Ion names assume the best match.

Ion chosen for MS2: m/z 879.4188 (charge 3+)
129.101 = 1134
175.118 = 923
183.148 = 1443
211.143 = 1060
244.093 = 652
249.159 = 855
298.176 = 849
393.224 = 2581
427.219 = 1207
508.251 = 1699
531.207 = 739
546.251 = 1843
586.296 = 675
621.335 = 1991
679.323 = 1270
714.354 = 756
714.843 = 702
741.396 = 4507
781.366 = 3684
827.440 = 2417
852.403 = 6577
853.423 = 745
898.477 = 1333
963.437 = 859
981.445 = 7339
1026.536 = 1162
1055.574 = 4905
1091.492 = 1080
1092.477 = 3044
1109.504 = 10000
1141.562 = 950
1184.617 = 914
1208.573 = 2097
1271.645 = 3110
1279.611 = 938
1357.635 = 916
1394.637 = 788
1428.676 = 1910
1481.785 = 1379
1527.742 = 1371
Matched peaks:
- y1, 175.118
- b2-NH3, 211.143
- internal-DQ, 244.093
- y3, 393.224
- y4, 508.251
- y9-H2O^2+, 546.251
- b5, 586.296
- y5, 621.335
- b12^2+, 679.323
- b6, 714.354
- b13^2+, 714.843
- y6, 781.366
- b7, 827.440
- y7, 852.403
- b8, 898.477
- y8-H2O, 963.437
- y8, 981.445
- b9, 1026.536
- y9-H2O, 1091.492
- y9-NH3, 1092.477
- y9, 1109.504
- b10, 1141.562
- y10, 1208.573
- y11, 1279.611
- b12, 1357.635
- y12, 1394.637
- b13, 1428.676
- b14, 1527.742
Sequences that fit: {"VKGWDQIAQDTDAVQEAC[Carbamidomethyl]LDFAR": 0.99}
Mods: carbamidomethylation on C18; Bonds covered: 17 of 22; Protein match: Nucleolar protein 56 (TGME49_247470, A0A125YGZ7); Location: 21-43; Order not shown by the fragments: V1-D5, F21-A22
Probably mixed in: YLPLSEPVNVVDAVDK (2+, m/z 879.47): y10 1055.574, y11 1184.617, y12 1271.645, y14 1481.785

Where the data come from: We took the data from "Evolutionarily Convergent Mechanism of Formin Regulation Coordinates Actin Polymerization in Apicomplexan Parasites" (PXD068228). The sample material stems from Toxoplasma gondii ME49. The sample: strain: ME49; extract: in-gel tryptic digest. The protein sample was treated with trypsin for digestion. Instrument | Orbitrap Eclipse.